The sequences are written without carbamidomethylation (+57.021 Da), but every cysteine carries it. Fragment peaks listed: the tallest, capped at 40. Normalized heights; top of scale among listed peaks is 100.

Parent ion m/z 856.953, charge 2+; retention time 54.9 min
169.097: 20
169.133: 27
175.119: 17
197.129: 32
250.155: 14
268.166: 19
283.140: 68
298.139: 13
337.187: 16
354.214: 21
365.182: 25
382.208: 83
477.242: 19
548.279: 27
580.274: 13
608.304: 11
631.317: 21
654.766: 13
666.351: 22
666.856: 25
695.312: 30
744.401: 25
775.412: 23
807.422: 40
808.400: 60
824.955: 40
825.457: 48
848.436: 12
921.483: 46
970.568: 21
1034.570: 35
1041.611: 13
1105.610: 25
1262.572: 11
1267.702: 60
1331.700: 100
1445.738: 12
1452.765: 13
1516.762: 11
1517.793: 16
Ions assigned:
mz,ion
175.119,y(1) +R
477.242,y(4) +SSQ
548.279,y(5) +A
695.312,y(6) +M(+15.99)
808.400,y(7) +L
921.483,y(8) +L
1034.570,y(9) +L
1105.610,y(10) +A
1331.700,y(12) +PE
666.351,y(12)++
1445.738,y(13) +N
1516.762,y(14) +A
807.422,y(15)++ +P
197.129,b(2) +VP
268.166,b(3) +A
382.208,b(4) +N
608.304,b(6) +PE
631.317,y(6)-CH4SO
744.401,y(7)-CH4SO
970.568,y(9)-CH4SO
1041.611,y(10)-CH4SO
1267.702,y(12)-CH4SO
250.155,b(3)-H2O
365.182,b(4)-NH3
169.133,a(2)
354.214,a(4)
824.955,prec-CH4SO++
848.436,prec-NH3++
169.097,internal-PA
283.140,internal-PAN
298.139,internal-PEA
580.274,internal-PANPEA
666.856,y(12)++ M+1
825.457,prec-CH4SO++ M+1
Best candidate: VPANPEALLLM(+15.99)ASSQR (99%)
Modified residues: oxidation on M11
Molecular formula: C73H125N21O24S
Bond coverage: 12 of 15
Measured neutral mass: 1711.891 Da
Residues the ladder does not order: P5-E6, S13-Q15

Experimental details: Organism: Homo sapiens. Digest: trypsin. The technique used to fragment the peptides was HCD.